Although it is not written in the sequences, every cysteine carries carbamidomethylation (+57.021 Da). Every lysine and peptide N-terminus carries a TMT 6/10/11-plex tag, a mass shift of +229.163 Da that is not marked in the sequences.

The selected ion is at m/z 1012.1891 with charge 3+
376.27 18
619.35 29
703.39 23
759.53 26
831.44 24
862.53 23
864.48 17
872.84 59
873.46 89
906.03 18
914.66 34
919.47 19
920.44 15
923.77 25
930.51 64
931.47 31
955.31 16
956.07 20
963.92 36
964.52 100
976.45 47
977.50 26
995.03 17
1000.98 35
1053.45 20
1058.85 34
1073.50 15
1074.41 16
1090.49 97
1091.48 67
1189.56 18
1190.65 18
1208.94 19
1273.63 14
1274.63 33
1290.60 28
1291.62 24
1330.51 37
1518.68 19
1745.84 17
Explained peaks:
m/z 1090.49: y8
m/z 1091.48: y8 isotope
m/z 930.51: b7
m/z 872.84: b15++
m/z 976.45: y7
m/z 1330.51: b24++
m/z 963.92: b17-H2O++
m/z 914.66: b16-H2O++
m/z 1058.85: b19++
m/z 1274.63: b11
m/z 931.47: b7 isotope
m/z 619.35: y3
m/z 1290.60: y10
m/z 977.50: y7 isotope
m/z 759.53: y12++ or b13++
m/z 923.77: b16++
m/z 831.44: b6
m/z 1291.62: y10 isotope
m/z 862.53: y5
m/z 703.39: b5
m/z 1053.45: y18++
m/z 919.47: y6
m/z 1208.94: b22++
m/z 1189.56: y9
m/z 376.27: y1
m/z 1073.50: y8-NH3
m/z 920.44: y6 isotope
m/z 1273.63: y22++ or y10-NH3
Peptide matches: {"GDSTLQVSSGLNENLTVNGGGWNEK": "99%"}
Molecular formula: C123[13C]8H210N34[15N]2O46; Calculated monoisotopic mass: 3033.5409 Da; Precursor mass error: +1.5 ppm; Backbone bonds with an ion: 12 of 24; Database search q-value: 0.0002; From protein: Protein LYRIC (MTDH, Q86UE4); Protein positions: 265-289; Organism: Homo sapiens; Observed mass: 3033.545 Da; Residues the ladder does not order: G1-L5, S8-L11, N12-L15, G21-W22, N23-E24

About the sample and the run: Sample source (organism): Homo sapiens. Urea lysis, reduction/alkylation, methanol/chloroform precipitation, LysC/trypsin digestion, TMT 11-plex labelling, high-pH reversed-phase fractionation into 24 pooled fractions; nanoLC 190 min gradient on Orbitrap Fusion Lumos. The sample: run type: fraction series; strain: Jurkat; material: cells; health: T-cell acute lymphoblastic leukemia cell line; time: 4 hours; tmt channels: vehicle (DMSO) x3, ALV1 1 µM, ALV2 1 µM; fraction: 4. Proteins were digested with trypsin. Peptides were fragmented with CID and the spectra were recorded on Orbitrap Fusion Lumos. Fragments were measured at unit resolution, so match them within 0.5 m/z.